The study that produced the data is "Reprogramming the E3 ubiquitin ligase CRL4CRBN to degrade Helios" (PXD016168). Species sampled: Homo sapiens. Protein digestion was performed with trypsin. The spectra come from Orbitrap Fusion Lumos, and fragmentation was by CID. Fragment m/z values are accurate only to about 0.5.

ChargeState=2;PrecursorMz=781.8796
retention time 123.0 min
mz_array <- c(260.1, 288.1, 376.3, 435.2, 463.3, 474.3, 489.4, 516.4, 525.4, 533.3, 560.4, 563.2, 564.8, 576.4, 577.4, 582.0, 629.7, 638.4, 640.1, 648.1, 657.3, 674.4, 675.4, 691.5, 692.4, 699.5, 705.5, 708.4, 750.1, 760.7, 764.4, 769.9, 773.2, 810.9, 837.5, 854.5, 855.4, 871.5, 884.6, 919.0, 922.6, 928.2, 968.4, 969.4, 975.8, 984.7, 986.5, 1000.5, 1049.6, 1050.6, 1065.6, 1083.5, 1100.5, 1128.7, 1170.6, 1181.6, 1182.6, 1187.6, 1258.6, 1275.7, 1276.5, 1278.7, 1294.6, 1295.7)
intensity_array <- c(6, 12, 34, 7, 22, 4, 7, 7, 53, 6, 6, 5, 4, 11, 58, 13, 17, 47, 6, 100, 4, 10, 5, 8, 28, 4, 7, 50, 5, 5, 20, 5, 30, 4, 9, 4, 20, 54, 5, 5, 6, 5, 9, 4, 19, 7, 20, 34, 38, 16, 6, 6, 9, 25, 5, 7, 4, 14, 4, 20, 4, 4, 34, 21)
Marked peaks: 376.3 y1 +K(+229.16) | 463.3 y2 +S | 577.4 y3 +N | 708.4 y4 +M | 871.5 y5 +Y | 1000.5 y6 +E | 1128.7 y7 +Q | 564.8 y7++ | 1275.7 y8 +F | 638.4 y8++ | 288.1 b2 +TW | 435.2 b3 +F | 563.2 b4 +Q | 692.4 b5 +E | 855.4 b6 +Y | 986.5 b7 +M | 1100.5 b8 +N | 1187.6 b9 +S | 560.4 y3-NH3 | 691.5 y4-NH3 | 854.5 y5-NH3 | 1258.6 y8-NH3 | 674.4 b5-H2O | 837.5 b6-H2O | 968.4 b7-H2O | 1083.5 b8-NH3 | 1170.6 b9-NH3 | 260.1 a2 | 773.2 prec-H2O++ | 1276.5 y8 iso1
Likeliest peptide: TWFQEYMNSK(+229.16) - 99%
Formula: C69[13C]4H104N15[15N]O20S; Precursor error: +0.5 ppm; Share of listed intensity explained: 55%; Taxon: Homo sapiens